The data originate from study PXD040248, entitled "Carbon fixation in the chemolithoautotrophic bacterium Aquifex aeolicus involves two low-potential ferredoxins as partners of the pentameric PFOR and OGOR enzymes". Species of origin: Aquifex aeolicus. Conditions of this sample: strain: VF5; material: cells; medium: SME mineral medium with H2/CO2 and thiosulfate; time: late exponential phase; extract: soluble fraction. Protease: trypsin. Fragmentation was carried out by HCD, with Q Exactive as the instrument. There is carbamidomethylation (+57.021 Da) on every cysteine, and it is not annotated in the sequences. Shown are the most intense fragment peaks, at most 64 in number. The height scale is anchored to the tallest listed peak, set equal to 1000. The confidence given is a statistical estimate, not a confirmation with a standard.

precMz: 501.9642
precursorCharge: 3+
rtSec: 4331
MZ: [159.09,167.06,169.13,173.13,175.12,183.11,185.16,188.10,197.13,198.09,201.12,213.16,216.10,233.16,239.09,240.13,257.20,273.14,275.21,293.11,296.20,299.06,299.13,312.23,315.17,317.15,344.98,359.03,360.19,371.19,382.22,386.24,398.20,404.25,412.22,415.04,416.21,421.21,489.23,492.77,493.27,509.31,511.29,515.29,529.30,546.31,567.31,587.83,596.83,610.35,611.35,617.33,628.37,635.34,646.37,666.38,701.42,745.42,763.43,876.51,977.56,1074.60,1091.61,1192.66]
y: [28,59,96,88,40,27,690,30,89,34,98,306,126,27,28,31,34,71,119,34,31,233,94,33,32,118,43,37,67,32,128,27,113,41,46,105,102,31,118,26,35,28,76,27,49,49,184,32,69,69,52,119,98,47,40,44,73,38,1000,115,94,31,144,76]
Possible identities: {"VIVTNTLPVYEKK": "99%"}
Molecular formula: C70H118N16O20
Theoretical neutral mass: 1502.8708 Da
Mass error: -0.0 ppm
Explained intensity: 78%
Protein's organism: Aquifex aeolicus
Neutral mass: 1502.871 Da
Labelled peaks:
275.21 y2
404.25 y3
567.31 y4
666.38 y5
763.43 y6
382.22 y6²⁺
876.51 y7
977.56 y8
1091.61 y9
546.31 y9²⁺
1192.66 y10
596.83 y10²⁺
646.37 y11²⁺
213.16 b2
312.23 b3
628.37 b6
257.20 y2-H2O
386.24 y3-H2O
745.42 y6-H2O
587.83 y10-H2O²⁺
509.31 b5-H2O
610.35 b6-H2O
185.16 a2
169.13 internal PV-CO
173.13 internal VT-CO
183.11 internal VT-H2O
188.10 internal TN-CO
197.13 internal PV
198.09 internal TN-H2O
201.12 internal VT
216.10 internal TN
293.11 internal YE
299.13 internal TNT-H2O
315.17 internal VTN
317.15 internal TNT
360.19 internal PVY
416.21 internal VTNT
421.21 internal YEK
489.23 internal PVYE
617.33 internal PVYEK